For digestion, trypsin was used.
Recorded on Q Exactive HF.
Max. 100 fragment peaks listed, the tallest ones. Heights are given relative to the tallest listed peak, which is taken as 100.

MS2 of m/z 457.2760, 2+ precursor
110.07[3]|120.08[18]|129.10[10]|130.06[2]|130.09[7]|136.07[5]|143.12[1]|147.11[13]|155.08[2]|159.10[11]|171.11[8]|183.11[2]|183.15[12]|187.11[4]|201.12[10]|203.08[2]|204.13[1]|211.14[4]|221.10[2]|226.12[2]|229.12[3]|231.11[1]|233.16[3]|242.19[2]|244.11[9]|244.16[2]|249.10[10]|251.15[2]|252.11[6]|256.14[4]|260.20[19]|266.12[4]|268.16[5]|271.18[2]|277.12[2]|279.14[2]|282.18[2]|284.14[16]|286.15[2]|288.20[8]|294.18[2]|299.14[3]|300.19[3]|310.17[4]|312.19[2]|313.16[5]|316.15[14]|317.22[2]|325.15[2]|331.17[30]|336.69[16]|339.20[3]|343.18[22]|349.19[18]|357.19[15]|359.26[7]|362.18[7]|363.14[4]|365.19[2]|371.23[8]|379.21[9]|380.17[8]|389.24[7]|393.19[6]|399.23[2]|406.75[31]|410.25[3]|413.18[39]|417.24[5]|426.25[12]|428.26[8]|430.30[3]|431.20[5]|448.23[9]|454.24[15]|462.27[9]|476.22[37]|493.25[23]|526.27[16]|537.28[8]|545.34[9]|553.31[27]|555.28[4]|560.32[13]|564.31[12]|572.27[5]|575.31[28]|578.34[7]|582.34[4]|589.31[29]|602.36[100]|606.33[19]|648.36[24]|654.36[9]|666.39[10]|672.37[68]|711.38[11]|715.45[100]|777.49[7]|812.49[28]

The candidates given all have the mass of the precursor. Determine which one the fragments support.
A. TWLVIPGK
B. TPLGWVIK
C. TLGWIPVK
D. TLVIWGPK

B, peptide TPLGWVIK.

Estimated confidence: high
Annotated peaks: 602.36 is y_5; 715.45 is y_6; 406.75 is y_7++; 812.49 is y_7; 553.31 is internal PLGWV; 343.18 is internal GWV; 260.20 is y_2; 454.24 is internal PLGW; 357.19 is internal LGW; 147.11 is y_1; 129.10 is y_1-H2O; 666.39 is internal PLGWVI; 654.36 is b_6; 545.34 is y_4; 171.11 is a_2; 537.28 is b_5-H2O; 130.09 is y_1-NH3; 359.26 is y_3; 268.16 is internal PLG; 555.28 is b_5; 242.19 is y_2-H2O; 399.23 is internal WVI; 294.18 is b_3-H2O; 312.19 is b_3